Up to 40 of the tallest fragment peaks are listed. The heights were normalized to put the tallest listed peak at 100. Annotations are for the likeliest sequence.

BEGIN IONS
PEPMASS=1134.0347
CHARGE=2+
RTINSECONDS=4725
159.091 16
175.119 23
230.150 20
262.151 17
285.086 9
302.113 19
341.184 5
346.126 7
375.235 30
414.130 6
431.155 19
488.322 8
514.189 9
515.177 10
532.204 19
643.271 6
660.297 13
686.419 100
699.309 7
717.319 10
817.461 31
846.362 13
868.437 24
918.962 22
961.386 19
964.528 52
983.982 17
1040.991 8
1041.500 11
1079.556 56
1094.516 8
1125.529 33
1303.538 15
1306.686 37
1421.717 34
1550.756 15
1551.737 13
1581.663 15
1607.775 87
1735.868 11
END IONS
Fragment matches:
* 159.091 = imm. W
* 175.119 = y1+
* 230.150 = TK internal
* 262.151 = y2+
* 302.113 = b2+
* 346.126 = DET internal
* 375.235 = y3+
* 431.155 = b3+
* 488.322 = y4+
* 514.189 = b4-H2O+
* 532.204 = b4+
* 643.271 = b5-NH3+
* 660.297 = b5+
* 686.419 = y6+
* 699.309 = b6-H2O+
* 717.319 = b6+
* 817.461 = y7+
* 846.362 = b7+
* 868.437 = y15++
* 918.962 = y16++
* 961.386 = b8+
* 964.528 = y8+
* 1040.991 = y18++
* 1041.500 = y18++ isotope
* 1079.556 = y9+
* 1125.529 = prec-NH3++
* 1303.538 = b11+
* 1306.686 = y11+
* 1421.717 = y12+
* 1550.756 = y13+
* 1581.663 = b13+
* 1607.775 = y14+
* 1735.868 = y15+
Interpretation: WDETKGEDNIDFMPTILSR (very high, 99%)
Chemical formula: C99H151N25O34S; Error: -1.2 ppm; Backbone bonds with an ion: 16 of 18; Organism: Mus musculus

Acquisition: The sample analysed here came from Mus musculus. Sample conditions: material: nuclear extract; extract: GFP-trap immunoprecipitate. Digestion protease: trypsin. Spectra were acquired by HCD fragmentation; the instrument was Q Exactive HF-X.